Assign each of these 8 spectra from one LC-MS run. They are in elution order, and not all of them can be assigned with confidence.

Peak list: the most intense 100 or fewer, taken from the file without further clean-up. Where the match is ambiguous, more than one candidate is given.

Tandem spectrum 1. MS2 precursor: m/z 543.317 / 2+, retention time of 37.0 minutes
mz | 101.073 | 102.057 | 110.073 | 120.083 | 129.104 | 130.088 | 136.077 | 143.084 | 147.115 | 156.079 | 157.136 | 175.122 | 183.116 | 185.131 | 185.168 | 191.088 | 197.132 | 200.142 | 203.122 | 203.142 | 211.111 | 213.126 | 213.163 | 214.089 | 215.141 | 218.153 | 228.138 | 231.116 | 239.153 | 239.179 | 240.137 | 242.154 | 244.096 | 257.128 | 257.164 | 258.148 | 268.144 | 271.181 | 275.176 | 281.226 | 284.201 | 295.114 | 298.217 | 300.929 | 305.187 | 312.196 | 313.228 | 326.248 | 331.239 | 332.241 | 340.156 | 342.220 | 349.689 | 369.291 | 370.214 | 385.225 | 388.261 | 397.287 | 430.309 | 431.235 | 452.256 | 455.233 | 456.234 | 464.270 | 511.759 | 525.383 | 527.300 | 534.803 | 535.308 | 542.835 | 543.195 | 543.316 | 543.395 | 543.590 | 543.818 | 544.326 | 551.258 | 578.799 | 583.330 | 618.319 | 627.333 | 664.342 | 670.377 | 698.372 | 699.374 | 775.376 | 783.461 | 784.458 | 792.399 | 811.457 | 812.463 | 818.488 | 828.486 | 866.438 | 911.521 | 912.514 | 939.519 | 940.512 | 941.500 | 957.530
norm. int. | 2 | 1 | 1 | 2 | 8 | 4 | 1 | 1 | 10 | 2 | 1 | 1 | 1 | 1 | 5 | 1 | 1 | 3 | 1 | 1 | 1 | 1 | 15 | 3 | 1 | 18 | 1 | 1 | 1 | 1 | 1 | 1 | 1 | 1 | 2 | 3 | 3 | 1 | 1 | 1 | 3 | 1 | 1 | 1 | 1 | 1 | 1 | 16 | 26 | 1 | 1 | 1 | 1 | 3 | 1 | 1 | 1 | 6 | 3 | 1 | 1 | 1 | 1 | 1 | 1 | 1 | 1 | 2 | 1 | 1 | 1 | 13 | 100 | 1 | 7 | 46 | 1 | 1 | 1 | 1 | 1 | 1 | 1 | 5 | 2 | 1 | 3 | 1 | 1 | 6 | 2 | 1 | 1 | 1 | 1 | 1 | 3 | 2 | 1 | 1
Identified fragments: none made
Match: none found

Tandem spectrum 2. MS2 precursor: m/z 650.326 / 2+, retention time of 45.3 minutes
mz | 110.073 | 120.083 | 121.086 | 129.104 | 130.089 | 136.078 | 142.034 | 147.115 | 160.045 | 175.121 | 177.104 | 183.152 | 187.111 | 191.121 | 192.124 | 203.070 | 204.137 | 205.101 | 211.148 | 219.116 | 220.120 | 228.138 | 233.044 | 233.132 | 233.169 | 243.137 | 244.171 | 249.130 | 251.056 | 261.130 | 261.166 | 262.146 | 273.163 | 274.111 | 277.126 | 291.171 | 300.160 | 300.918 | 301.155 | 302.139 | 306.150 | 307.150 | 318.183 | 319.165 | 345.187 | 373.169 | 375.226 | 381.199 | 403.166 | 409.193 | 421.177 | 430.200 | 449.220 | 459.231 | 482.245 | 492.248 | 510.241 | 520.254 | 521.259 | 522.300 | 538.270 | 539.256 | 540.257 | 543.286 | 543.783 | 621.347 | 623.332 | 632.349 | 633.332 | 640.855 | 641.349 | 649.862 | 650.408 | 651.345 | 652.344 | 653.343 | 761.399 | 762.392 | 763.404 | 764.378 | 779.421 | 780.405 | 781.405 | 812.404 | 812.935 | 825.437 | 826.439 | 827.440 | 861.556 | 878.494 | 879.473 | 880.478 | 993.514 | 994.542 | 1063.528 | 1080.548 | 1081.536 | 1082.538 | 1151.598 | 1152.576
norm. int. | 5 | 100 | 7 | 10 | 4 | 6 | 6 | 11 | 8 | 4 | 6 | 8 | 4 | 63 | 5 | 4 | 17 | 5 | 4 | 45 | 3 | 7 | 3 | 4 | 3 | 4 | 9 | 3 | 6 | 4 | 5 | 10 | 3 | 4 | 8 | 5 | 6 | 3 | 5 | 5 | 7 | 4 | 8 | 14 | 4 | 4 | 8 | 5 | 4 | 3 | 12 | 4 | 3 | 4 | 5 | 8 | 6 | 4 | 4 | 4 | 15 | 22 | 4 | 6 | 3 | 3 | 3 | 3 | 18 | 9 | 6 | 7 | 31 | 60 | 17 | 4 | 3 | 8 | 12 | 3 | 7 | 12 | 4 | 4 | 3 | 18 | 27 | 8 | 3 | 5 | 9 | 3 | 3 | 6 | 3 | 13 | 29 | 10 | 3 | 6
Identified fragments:
mz,ion
120.083,F immonium
121.086,F immonium isotope
129.104,y(1)-H2O
130.089,y(1)-NH3
136.078,Y immonium
147.115,y(1)
187.111,y(2)-NH3
191.121,a(2)
192.124,a(2) isotope
203.070,SD internal
204.137,y(2)
219.116,b(2)
220.120,b(2) isotope
228.138,VQ internal
301.155,y(3)-H2O
302.139,y(3)-NH3
306.150,b(3)
319.165,y(3)
403.166,b(4)-H2O
421.177,b(4)
430.200,SDVQ internal
520.254,b(5)
539.256,y(5)
540.257,y(5) isotope
761.399,b(7)
780.405,y(7)
781.405,y(7) isotope
879.473,y(8)
880.478,y(8) isotope
1063.528,y(10)-H2O
1081.536,y(10)
1082.538,y(10) isotope
1152.576,y(11)
Match: FASDVQLGYN[Deamidated]GK, high; FASDVQLGYNGK isolated at M+1, very low
Modifications: deamidation on N10
Matched intensity: 47%
Protein's organism: Brochothrix thermosphacta
Order not fixed by the main ion series: Q6-L7, G8-Y9

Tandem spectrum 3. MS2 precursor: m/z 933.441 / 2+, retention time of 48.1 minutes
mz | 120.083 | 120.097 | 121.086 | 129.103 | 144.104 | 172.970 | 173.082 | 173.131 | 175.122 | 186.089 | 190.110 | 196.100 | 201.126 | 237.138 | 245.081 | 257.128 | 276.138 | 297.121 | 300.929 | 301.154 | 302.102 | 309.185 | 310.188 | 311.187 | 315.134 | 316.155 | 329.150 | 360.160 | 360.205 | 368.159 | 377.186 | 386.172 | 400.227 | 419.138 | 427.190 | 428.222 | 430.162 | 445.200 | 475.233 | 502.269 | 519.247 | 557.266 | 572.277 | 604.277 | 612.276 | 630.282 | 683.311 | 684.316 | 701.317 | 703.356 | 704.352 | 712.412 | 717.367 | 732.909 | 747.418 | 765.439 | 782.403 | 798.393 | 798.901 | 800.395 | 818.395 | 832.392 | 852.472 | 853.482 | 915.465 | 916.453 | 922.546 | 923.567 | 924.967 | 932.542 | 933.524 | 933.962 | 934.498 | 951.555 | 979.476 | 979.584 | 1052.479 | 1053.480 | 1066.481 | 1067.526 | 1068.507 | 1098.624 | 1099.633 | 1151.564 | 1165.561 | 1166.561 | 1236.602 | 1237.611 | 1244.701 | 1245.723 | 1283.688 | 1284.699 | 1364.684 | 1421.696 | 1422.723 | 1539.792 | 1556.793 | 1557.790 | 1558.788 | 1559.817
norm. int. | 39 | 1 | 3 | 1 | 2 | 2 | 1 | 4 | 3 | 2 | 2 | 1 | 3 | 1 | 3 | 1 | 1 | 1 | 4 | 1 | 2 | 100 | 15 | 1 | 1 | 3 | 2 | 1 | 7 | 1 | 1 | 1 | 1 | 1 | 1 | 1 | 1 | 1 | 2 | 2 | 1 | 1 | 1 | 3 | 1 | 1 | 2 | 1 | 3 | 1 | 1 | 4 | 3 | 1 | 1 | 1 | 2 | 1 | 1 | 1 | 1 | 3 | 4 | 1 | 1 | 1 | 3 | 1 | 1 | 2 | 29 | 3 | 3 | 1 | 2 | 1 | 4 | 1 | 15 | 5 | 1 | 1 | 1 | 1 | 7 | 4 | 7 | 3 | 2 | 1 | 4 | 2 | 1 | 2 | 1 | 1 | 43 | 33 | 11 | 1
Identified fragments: none made
Match: unknown

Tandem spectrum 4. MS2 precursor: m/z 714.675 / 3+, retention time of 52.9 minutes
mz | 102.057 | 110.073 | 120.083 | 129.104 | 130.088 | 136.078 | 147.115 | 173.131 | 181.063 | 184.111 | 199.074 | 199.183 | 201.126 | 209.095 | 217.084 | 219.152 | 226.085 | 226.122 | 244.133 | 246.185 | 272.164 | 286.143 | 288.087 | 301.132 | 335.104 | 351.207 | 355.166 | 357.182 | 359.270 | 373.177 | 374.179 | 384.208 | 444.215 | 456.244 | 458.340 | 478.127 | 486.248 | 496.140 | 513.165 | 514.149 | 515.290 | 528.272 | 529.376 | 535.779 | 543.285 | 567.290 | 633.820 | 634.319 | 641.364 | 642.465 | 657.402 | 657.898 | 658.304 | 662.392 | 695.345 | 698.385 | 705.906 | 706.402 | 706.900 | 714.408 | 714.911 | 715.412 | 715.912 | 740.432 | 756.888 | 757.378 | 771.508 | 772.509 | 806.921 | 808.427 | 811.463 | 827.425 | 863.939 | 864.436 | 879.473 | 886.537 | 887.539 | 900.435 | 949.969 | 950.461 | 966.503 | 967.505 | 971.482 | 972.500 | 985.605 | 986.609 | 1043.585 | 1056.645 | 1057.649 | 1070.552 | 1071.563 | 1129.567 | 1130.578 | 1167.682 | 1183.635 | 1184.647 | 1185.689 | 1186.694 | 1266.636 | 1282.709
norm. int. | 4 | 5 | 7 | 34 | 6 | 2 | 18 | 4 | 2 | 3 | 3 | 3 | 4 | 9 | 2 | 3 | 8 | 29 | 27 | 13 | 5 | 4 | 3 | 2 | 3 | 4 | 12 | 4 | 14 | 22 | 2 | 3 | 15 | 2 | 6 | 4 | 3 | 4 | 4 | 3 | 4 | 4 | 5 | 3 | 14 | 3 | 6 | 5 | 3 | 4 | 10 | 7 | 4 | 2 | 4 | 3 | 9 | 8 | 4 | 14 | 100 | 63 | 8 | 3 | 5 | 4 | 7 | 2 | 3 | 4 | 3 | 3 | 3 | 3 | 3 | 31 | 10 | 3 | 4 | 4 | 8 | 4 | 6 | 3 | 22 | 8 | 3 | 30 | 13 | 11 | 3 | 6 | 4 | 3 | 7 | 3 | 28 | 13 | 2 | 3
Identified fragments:
mz,ion
102.057,a(1)
110.073,H immonium
120.083,F immonium
129.104,y(1)-H2O
130.088,y(1)-NH3
147.115,y(1)
226.085,b(2)-H2O
351.207,y(3)
513.165,b(5)-H2O
514.149,b(5)-NH3
567.290,y(5)
633.820,y(11)++
634.319,y(11)++ isotope
695.345,y(6)
756.888,y(13)++
808.427,y(7)
863.939,y(15)++
864.436,y(15)++ isotope
879.473,y(8)
949.969,y(17)++
966.503,y(9)
967.505,y(9) isotope
1266.636,y(11)
Match: ENGDDVFVH[Oxidation]FSAIQSEGFK, very low

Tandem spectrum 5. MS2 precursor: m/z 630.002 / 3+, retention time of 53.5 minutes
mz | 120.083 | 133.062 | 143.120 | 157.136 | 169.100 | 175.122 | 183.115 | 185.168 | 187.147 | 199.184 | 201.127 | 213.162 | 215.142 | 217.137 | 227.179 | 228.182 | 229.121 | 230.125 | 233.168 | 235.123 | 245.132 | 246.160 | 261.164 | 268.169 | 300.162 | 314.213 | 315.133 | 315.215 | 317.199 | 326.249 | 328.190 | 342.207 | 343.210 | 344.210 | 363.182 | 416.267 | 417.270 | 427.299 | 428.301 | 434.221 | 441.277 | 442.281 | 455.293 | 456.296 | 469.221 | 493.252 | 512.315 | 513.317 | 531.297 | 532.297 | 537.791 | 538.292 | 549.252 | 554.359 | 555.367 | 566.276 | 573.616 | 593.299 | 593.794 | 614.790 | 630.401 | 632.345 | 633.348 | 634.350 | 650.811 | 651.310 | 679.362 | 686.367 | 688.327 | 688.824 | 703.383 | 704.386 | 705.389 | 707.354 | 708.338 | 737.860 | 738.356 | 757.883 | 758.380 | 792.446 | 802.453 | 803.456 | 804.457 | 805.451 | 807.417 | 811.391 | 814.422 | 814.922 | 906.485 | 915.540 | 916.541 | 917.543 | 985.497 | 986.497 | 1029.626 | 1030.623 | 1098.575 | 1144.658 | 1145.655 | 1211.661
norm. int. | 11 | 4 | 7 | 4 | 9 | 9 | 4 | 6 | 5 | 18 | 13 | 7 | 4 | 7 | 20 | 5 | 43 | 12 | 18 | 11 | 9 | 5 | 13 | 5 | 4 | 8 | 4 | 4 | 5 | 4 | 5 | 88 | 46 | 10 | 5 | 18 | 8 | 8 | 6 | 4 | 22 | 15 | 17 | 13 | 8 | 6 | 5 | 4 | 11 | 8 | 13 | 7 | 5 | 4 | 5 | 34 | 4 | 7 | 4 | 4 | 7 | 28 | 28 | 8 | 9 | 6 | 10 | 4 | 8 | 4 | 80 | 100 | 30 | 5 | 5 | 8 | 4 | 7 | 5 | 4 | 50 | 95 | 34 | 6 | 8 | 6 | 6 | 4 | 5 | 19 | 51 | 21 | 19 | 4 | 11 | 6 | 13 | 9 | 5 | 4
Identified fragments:
mz,ion
120.083,F immonium
175.122,y(1)
233.168,a(2)
261.164,b(2)
593.299,y(10)++
650.811,y(11)++
651.310,y(11)++ isotope
707.354,y(12)++
757.883,y(13)++
758.380,y(13)++ isotope
814.422,y(14)++
814.922,y(14)++ isotope
Match: LFITLN[Deamidated]GADHQLIM[Oxidation]ER, very low

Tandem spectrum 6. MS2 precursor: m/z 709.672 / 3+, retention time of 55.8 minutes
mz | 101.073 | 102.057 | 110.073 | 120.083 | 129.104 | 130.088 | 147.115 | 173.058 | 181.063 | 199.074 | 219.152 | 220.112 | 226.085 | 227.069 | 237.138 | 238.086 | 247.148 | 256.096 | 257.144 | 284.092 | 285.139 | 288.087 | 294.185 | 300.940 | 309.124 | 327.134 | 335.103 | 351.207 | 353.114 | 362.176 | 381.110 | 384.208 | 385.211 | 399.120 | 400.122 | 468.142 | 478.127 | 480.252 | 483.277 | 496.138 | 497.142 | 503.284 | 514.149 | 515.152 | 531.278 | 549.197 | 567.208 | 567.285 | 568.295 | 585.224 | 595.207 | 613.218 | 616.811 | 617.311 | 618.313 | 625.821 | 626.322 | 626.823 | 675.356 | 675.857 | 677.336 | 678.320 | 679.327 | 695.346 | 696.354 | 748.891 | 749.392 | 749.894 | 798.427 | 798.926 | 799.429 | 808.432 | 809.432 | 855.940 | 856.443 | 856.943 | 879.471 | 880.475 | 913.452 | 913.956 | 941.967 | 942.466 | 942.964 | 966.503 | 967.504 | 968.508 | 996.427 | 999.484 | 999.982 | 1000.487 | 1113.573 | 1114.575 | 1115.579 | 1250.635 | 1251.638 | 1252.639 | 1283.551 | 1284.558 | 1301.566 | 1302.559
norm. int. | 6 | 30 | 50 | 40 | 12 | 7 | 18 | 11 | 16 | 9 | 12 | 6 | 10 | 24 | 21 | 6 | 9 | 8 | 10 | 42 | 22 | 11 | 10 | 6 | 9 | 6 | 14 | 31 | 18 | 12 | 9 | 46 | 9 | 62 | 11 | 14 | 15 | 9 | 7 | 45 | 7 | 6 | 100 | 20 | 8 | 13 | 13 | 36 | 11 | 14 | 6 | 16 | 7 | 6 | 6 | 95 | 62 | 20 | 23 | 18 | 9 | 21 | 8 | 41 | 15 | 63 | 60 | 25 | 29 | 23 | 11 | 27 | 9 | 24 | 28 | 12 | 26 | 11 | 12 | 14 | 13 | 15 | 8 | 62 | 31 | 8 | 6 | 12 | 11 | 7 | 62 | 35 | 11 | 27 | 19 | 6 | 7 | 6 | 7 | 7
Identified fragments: none made
Match: unidentified

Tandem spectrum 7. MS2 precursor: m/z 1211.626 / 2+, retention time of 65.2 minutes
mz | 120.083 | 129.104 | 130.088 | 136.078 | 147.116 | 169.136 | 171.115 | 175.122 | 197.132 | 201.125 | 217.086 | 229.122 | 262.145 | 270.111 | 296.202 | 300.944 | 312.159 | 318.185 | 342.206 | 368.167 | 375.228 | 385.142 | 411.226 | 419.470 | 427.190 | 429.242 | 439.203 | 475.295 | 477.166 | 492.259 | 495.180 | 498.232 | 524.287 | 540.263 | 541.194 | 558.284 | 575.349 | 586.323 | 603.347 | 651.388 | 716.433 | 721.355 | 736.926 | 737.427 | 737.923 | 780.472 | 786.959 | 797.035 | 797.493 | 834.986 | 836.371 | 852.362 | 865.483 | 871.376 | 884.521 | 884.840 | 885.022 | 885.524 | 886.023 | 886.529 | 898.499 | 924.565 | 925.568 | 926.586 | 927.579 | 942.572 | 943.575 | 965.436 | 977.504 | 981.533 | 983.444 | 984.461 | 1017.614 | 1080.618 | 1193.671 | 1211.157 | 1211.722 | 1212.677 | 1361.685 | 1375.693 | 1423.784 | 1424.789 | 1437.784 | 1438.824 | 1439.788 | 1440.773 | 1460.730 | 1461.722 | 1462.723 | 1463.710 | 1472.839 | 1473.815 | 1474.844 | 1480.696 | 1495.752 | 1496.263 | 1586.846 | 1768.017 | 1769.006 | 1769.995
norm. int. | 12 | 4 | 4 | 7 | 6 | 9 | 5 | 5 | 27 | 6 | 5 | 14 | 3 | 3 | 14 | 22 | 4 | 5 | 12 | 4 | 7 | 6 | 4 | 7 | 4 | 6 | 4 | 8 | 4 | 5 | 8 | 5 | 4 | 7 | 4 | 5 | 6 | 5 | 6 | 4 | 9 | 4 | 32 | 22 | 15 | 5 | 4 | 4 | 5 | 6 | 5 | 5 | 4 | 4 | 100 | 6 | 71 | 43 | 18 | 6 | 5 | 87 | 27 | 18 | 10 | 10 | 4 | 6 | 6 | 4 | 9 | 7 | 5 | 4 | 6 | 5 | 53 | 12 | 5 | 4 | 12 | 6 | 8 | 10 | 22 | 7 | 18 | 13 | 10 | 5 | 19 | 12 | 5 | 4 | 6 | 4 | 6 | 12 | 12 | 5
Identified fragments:
mz,ion
120.083,F immonium
129.104,y(1)-H2O
130.088,y(1)-NH3
136.078,Y immonium
147.116,y(1)
201.125,a(2)
229.122,b(2)
342.206,b(3)
411.226,b(4)-H2O
429.242,b(4)
475.295,y(5)
540.263,b(5)-H2O
558.284,b(5)
586.323,y(6)-NH3
603.347,y(6)
716.433,y(7)
721.355,b(6)
836.371,b(7)
926.586,y(9)
965.436,b(8)-H2O
983.444,b(8)
1439.788,y(14)
1586.846,y(15)
Match: DLLSEYDFP[Oxidation]GDDIPIIQGSALK, moderate

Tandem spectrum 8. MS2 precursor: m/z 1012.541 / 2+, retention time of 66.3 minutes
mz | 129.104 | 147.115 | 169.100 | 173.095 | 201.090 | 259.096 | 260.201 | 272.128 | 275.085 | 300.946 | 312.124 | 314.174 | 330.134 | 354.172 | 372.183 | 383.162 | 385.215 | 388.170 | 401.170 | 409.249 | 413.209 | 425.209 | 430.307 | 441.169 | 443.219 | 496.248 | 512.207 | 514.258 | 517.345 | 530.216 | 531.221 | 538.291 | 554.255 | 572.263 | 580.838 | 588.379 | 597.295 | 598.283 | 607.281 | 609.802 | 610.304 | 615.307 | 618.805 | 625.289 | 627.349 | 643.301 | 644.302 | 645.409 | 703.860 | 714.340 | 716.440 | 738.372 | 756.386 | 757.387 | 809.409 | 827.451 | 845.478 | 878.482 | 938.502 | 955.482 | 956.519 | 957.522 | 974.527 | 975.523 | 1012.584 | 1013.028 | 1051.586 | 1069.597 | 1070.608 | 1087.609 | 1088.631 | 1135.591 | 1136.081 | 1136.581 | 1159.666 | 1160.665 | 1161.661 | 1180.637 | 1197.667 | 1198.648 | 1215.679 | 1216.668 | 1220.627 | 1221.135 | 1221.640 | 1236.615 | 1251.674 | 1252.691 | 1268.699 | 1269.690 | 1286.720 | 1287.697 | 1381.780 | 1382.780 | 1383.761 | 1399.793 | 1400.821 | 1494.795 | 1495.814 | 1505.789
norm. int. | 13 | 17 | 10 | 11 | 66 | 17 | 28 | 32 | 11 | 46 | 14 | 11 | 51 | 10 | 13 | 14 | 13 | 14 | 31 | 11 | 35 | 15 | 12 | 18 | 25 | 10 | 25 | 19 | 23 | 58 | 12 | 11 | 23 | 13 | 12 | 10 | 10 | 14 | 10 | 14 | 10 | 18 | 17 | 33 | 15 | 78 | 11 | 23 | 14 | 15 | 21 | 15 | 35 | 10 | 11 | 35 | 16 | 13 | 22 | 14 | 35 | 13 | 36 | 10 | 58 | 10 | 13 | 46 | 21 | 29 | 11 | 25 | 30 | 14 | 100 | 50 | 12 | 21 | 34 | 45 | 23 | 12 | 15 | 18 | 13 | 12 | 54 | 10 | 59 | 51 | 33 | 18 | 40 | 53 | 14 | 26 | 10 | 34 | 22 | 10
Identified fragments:
mz,ion
129.104,y(1)-H2O
147.115,y(1)
173.095,a(2)
201.090,b(2)
259.096,EE internal
260.201,y(2)
272.128,b(3)
312.124,E[Dehydrated]EA internal
330.134,EAE internal
354.172,LE[Dehydrated]E internal
372.183,EEI internal
383.162,b(4)-H2O
401.170,b(4)
425.209,LE[Dehydrated]EA internal
430.307,y(4)
443.219,AEEI internal
512.207,b(5)-H2O
517.345,y(5)
530.216,b(5)
531.221,b(5) isotope
588.379,y(6)
615.307,a(6)
625.289,b(6)-H2O
643.301,b(6)
644.302,b(6) isotope
645.409,y(7)
716.440,y(8)
738.372,b(7)-H2O
756.386,b(7)
757.387,b(7) isotope
809.409,b(8)-H2O
845.478,y(9)
938.502,y(10)-H2O
955.482,b(9)
956.519,y(10)
957.522,y(10) isotope
1051.586,y(11)-H2O
1069.597,y(11)
1070.608,y(11) isotope
1180.637,y(12)-NH3
1197.667,y(12)
1251.674,y(13)-NH3
1268.699,y(13)
1381.780,y(14)
1382.780,y(14) isotope
Match: AEAEEILAQLE[Dehydrated]EAGASAVIK, high
Modifications: dehydration on E11
Matched intensity: 51%
Protein's organism: Brochothrix thermosphacta
Order not fixed by the main ion series: A1-E2, A17-V18

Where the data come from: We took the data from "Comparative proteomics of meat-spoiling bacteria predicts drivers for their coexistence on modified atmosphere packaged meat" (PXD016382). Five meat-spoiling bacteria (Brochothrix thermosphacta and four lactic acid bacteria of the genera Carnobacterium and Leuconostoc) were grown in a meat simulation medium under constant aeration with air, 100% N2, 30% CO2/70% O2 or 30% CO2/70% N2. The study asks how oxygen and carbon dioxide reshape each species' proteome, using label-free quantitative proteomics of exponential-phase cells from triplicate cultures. Recorded for this sample: material: bacterial cells; medium: meat simulation medium; time: exponential growth phase. Digest: trypsin. The measurements used Q Exactive HF-X as the mass spectrometer and HCD for fragmentation.